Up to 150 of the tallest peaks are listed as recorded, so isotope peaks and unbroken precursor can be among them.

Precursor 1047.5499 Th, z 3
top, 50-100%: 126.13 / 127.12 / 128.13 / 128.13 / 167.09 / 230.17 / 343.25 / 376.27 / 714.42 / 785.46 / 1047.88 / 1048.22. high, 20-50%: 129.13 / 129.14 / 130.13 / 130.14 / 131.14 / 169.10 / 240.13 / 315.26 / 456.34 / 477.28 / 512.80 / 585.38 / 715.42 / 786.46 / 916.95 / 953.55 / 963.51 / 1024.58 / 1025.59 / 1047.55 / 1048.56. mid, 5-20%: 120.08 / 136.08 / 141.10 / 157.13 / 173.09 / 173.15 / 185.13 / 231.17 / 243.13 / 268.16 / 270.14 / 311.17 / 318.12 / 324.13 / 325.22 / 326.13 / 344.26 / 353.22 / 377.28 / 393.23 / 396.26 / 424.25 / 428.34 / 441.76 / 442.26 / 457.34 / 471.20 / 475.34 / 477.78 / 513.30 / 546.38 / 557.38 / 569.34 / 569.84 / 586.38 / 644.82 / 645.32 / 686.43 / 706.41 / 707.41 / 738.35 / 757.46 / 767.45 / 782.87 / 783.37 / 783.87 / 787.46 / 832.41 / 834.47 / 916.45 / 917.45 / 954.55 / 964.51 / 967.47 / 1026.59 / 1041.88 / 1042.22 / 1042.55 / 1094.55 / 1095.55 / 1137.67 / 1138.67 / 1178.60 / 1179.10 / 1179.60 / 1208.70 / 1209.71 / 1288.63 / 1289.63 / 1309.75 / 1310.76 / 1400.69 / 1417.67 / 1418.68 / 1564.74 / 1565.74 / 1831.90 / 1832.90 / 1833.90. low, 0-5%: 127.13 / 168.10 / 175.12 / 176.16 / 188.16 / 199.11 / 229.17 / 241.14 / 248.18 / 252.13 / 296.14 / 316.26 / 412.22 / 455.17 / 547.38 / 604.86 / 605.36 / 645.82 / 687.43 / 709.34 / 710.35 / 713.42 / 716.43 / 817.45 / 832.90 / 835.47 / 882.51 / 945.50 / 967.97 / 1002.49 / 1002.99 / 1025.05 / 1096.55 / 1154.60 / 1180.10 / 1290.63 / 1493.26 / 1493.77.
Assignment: [TMT6plex]-IIEEAPAAIATPAVFEH[Carbamidomethyl]MEQC[Carbamidomethyl]AVK[TMT6plex] - 75%
Neutral mass: 3139.628 Da
Peaks accounted for:
- y1, 376.27
- y2, 475.34
- y3, 546.38
- y4, 706.41
- y5, 834.47
- y6, 963.51
- y7, 1094.55
- y8, 1288.63
- y8^2, 644.82
- y9, 1417.67
- y9^2, 709.34
- y10, 1564.74
- y10^2, 782.87
- y11^2, 832.41
- y13, 1831.90
- y13^2, 916.45
- y15^2, 1002.49
- y19^2, 1178.60
- b1, 343.25
- b2, 456.34
- b3, 585.38
- b4, 714.42
- b5, 785.46
- b6, 882.51
- b7, 953.55
- b8, 1024.58
- b9, 1137.67
- b10, 1208.70
- b11, 1309.75
- y5-NH3, 817.45
- y6-H2O, 945.50
- b5-H2O, 767.45
- a1, 315.26
- a2, 428.34
- a3, 557.38
- a4, 686.43
- a5, 757.46
- precursor-NH3^3, 1041.88
- precursor^3, 1047.55
- int AP-CO, 141.10
- int AI-CO, 157.13
- int AP, 169.10
- int AT, 173.09
- int AI, 185.13
- int TP, 199.11
- int APA, 240.13
- int IE, 243.13
- int ATP-H2O, 252.13
- int PAV, 268.16
- int ATP, 270.14
- int APAA, 311.17
- int EH[Carbamidomethyl], 324.13
- int H[Carbamidomethyl]M, 326.13
- int PAAI, 353.22
- int PAAIA, 424.25
- int EH[Carbamidomethyl]M, 455.17
- int FEH[Carbamidomethyl], 471.20
- int PAVFEH[Carbamidomethyl], 738.35
- immonium F, 120.08
- whole tag, 230.17
- reporter, 126.13
- reporter, 127.12
- reporter, 127.13
- reporter, 128.13
- reporter, 128.13
- reporter, 129.13
- reporter, 129.14
- reporter, 130.13
- reporter, 130.14
- reporter, 131.14
- whole tag iso1, 231.17
- int APA iso1, 241.14
- a1 iso1, 316.26
- b1 iso1, 344.26
- y1 iso1, 377.28
- b2 iso1, 457.34
- y3 iso1, 547.38
- b3 iso1, 586.38
- y8^2 iso1, 645.32
- y8^2 iso2, 645.82
- a4 iso1, 687.43
- y4 iso1, 707.41
- b4 iso1, 715.42
- b4 iso2, 716.43
- y10^2 iso1, 783.37
- y10^2 iso2, 783.87
- b5 iso1, 786.46
- b5 iso2, 787.46
- y11^2 iso1, 832.90
- y5 iso1, 835.47
- y13^2 iso1, 916.95
- y13^2 iso2, 917.45
- b7 iso1, 954.55
- y6 iso1, 964.51
- y15^2 iso1, 1002.99
- b8 iso1, 1025.59
- b8 iso2, 1026.59
- precursor-NH3^3 iso1, 1042.22
- precursor-NH3^3 iso2, 1042.55
- precursor^3 iso1, 1047.88
- precursor^3 iso2, 1048.22
- precursor^3 iso3, 1048.56
- y7 iso1, 1095.55
- y7 iso2, 1096.55
- b9 iso1, 1138.67
- y19^2 iso1, 1179.10
- y19^2 iso2, 1179.60
- y19^2 iso3, 1180.10
- b10 iso1, 1209.71
- y8 iso1, 1289.63
- y8 iso2, 1290.63
- b11 iso1, 1310.76
- y9 iso1, 1418.68
- y10 iso1, 1565.74
- y13 iso1, 1832.90
- y13 iso2, 1833.90

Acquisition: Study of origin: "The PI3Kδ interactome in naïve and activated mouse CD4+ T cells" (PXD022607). The sample was sourced from Mus musculus. The sample: material: CD4+ T cell blasts; extract: streptavidin affinity purification; mixed: p110δ-AviTag vs control pull-down, unstimulated vs TCR-stimulated. The digesting enzyme was trypsin. Tandem mass spectra were obtained on Q Exactive Plus by means of HCD fragmentation.